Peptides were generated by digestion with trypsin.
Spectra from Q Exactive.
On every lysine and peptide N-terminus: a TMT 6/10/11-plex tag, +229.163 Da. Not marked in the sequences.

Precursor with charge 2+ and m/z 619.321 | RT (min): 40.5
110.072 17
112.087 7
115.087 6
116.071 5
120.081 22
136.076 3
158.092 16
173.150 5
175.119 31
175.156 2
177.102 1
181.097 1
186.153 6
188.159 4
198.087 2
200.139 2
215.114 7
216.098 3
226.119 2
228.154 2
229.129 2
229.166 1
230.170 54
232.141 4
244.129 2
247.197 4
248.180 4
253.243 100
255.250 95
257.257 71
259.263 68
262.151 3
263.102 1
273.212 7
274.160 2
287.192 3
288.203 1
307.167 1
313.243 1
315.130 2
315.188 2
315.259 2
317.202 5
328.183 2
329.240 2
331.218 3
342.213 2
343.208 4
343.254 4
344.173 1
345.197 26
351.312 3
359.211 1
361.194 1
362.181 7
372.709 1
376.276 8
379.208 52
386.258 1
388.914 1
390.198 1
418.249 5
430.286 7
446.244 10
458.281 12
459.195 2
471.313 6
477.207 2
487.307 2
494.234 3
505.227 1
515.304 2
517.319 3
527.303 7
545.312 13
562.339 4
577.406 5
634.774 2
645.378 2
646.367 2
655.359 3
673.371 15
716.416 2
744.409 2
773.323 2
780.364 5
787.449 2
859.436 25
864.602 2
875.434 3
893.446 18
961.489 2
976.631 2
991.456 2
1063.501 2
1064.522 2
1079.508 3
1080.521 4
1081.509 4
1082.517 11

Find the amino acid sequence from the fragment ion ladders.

Converting the precursor at m/z 619.321 (2+) to neutral mass gives 1236.627 Da.

Beginning at water plus a proton (19.018), read the y ions from the C-terminus:
y1 175.119: +156.101 = R
y2 232.141: +57.022 = G
y3 379.208: +147.067 = F
y4 494.234: +115.026 = D
y(n) 780.364: +286.130 = a stretch of undetermined residues
y(n) 893.446: +113.082 = L/I
Mass difference, last y ion to MH+: 344.19 = D with the terminal +229.16

b series (read from the N-terminus; start 1.007, a proton):
b1 345.197: +344.190 = D with the terminal +229.16
b2 458.281: +113.084 = L/I
b3 545.312: +87.031 = S
b4 673.371: +128.059 = Q
b5 744.409: +71.038 = A
b6 859.436: +115.027 = D
MH+ minus water minus the last b ion: 360.19 = a stretch of undetermined residues

We match the spectrum to DLSQADFGR, calculated mass 1236.630 Da. The mass differences alone cannot distinguish L from I.

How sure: 99%
Fragment annotation:
m/z 175.119: y1
m/z 232.141: y2
m/z 379.208: y3
m/z 494.234: y4
m/z 780.364: y7
m/z 893.446: y8
m/z 345.197: b1
m/z 458.281: b2
m/z 545.312: b3
m/z 673.371: b4
m/z 744.409: b5
m/z 859.436: b6
m/z 158.092: y1-NH3
m/z 215.114: y2-NH3
m/z 362.181: y3-NH3
m/z 477.207: y4-NH3
m/z 875.434: y8-H2O
m/z 527.303: b3-H2O
m/z 655.359: b4-H2O
m/z 317.202: a1
m/z 430.286: a2
m/z 517.319: a3
m/z 645.378: a4
m/z 716.416: a5
m/z 315.130: int(QAD)
m/z 112.087: imm(R-NH3)
m/z 120.081: imm(F)
m/z 230.170: whole tag